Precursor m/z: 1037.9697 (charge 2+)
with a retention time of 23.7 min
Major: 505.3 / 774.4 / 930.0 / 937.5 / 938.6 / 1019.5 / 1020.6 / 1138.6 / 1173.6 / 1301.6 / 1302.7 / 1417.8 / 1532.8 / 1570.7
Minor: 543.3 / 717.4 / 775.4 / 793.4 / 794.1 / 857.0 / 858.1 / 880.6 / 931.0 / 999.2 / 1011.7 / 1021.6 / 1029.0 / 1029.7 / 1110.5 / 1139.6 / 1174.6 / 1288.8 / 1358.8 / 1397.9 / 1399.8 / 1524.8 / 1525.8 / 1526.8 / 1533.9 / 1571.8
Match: SEVNIDEDHVYGPDTAGTR
P(correct): 99%
Matched intensity: 82% | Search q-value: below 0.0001 | Residues the ladder does not order: S1-E2, N4-I5, H9-V10, P13-D14, T15-R19
Fragment matches: 505.3 (y5) | 717.4 (y7) | 774.4 (y8) | 937.5 (y9) | 1173.6 (y11) | 1288.8 (y12) | 1417.8 (y13) | 1532.8 (y14) | 880.6 (y16++) | 930.0 (y17++) | 543.3 (b5) | 1138.6 (b10) | 1301.6 (b11) | 1358.8 (b12) | 1570.7 (b14) | 1019.5 (y10-NH3) | 1110.5 (a10) | 1029.0 (precursor-H2O++) | 775.4 (y8 isotope) | 938.6 (y9 isotope) | 1020.6 (y10-NH3 isotope) | 1139.6 (b10 isotope) | 1174.6 (y11 isotope) | 1302.7 (b11 isotope) | 1533.9 (y14 isotope) | 1571.8 (b14 isotope)

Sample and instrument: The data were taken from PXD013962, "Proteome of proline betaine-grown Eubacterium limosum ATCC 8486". Derived from Eubacterium limosum. Recorded for this sample: strain: ATCC 8486; material: cells; medium: defined medium with 50 mM proline betaine; treatment: growth substrate proline betaine. Cleavage enzyme: trypsin. Measured on Orbitrap Fusion. The fragment scans are low resolution (about ±0.5 m/z).